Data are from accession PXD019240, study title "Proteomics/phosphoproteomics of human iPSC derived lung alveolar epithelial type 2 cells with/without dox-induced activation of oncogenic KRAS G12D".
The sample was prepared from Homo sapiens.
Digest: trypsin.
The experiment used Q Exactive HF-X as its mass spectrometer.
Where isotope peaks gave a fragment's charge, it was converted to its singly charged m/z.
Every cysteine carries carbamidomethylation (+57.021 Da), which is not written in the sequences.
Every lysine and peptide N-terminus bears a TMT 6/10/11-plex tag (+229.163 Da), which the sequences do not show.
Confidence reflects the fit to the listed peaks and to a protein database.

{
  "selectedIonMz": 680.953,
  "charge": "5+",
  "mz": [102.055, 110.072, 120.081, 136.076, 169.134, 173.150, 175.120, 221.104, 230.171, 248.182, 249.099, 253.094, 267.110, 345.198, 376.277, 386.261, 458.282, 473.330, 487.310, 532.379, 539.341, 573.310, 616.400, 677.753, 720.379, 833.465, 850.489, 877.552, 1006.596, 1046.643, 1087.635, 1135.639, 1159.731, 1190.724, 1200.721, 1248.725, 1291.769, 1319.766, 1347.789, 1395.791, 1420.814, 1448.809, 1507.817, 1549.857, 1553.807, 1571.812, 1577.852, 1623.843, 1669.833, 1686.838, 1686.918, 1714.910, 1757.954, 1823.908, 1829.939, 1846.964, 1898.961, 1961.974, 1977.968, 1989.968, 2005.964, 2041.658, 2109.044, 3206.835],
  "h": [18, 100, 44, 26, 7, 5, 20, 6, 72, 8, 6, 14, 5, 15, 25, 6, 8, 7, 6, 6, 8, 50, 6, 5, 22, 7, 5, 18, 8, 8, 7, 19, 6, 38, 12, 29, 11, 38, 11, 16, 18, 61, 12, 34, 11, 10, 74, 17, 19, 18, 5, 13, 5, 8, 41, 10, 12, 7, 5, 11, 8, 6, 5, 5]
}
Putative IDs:
1) DIDFLKEEEH[Oxidation]DCFLEEIMTKR, probability 98%
PTMs: oxidation on H10; Calculated mass: 3399.7299 Da; Matched intensity: 66%; Cleavages seen: 16 of 20; Taxon: Homo sapiens; Measured neutral mass: 3399.729 Da
Assignments: 175.12 y1 | 532.38 y2 | 877.55 y5 | 1006.60 y6 | 1135.64 y7 | 1248.73 y8 | 1395.79 y9 | 1823.91 y12 | 345.20 b1 | 458.28 b2 | 573.31 b3 | 720.38 b4 | 833.47 b5 | 1190.72 b6 | 1319.77 b7 | 1448.81 b8 | 1577.85 b9 | 2005.96 b12 | 616.40 y3-NH3 | 1291.77 a7 | 1420.81 a8 | 1549.86 a9 | 1977.97 a12 | 487.31 internal-KE | 102.06 E immonium | 110.07 H immonium | 120.08 F immonium | 230.17 tag ion